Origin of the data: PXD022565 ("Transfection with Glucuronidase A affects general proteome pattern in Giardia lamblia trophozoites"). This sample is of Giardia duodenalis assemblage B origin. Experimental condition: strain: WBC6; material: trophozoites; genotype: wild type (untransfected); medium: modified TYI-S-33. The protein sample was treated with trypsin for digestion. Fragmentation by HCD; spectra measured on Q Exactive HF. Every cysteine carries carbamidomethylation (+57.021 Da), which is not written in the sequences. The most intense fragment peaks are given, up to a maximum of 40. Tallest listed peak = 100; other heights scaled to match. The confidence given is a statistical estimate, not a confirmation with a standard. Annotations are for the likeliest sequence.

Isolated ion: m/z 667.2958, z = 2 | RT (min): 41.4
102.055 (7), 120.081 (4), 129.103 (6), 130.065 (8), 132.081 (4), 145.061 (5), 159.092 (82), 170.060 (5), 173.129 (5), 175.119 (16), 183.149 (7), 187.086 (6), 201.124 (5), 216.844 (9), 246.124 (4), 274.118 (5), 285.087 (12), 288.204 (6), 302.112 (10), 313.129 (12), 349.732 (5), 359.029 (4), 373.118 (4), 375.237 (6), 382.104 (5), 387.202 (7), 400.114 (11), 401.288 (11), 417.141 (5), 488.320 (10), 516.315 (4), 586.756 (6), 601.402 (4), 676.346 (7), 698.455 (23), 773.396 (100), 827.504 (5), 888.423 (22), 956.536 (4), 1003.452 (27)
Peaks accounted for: b2 (145.06), immonium W (159.09), y1 (175.12), int. SW-CO (246.12), int. SW (274.12), y2 (288.20), int. WD (302.11), b3-H2O (313.13), int. DPC (373.12), y6²⁺ (387.20), y3 (401.29), int. WDD (417.14), y4 (516.32), y9-NH3²⁺ (586.76), y5 (676.35), y6 (773.40), y7 (888.42), y8 (1003.45)
Sequences that fit:
1) GSWDDPCDLLR	99%
PTMs: only the fixed ones; Elemental formula: C56H84N16O20S; Share of listed intensity explained: 68%; Backbone bonds with an ion: 9 of 10; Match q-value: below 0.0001; Species: Giardia duodenalis; Measured neutral mass: 1332.577 Da; Residues the ladder does not order: G1-S2